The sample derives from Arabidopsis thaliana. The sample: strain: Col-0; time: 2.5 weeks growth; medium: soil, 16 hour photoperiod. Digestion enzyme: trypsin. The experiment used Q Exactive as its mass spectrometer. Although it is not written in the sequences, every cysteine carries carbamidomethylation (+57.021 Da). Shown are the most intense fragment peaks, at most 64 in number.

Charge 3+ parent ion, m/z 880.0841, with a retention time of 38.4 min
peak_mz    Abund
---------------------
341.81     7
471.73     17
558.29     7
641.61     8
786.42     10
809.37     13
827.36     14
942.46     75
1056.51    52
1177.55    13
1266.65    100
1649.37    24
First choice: GTPWADGAAGVTQCPINPGETFTYK
Est. probability: 60%
Measured neutral mass: 2637.230 Da
Fragment annotation: y11 = 1266.65; y8 = 942.46; y9 = 1056.51; y8(2+) = 471.73; b9 = 827.36; b9-H2O = 809.37; y4 = 558.29